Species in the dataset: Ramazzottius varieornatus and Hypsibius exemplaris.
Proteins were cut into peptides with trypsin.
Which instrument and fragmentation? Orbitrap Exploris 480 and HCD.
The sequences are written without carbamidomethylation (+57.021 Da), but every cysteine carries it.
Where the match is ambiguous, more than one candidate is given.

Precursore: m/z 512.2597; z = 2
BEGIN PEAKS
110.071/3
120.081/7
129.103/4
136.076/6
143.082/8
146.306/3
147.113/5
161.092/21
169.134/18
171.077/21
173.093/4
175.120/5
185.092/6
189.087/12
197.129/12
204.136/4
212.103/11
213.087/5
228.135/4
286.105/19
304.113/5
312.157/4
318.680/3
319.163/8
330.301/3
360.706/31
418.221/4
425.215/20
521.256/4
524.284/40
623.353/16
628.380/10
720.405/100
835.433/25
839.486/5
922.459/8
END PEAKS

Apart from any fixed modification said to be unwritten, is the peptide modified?
Negative.

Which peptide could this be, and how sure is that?
TSDPVVSYR (secure)

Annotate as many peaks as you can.
mz,ion
136.076,imm. Y
161.092,a2+
169.134,int. PV-CO
171.077,b2-H2O+
175.120,y1+
185.092,int. DP-CO
189.087,b2+
197.129,int. PV
213.087,int. DP
286.105,b3-H2O+
304.113,b3+
312.157,int. DPV
360.706,y6++
418.221,y7++
425.215,y3+
524.284,y4+
623.353,y5+
720.405,y6+
835.433,y7+
922.459,y8+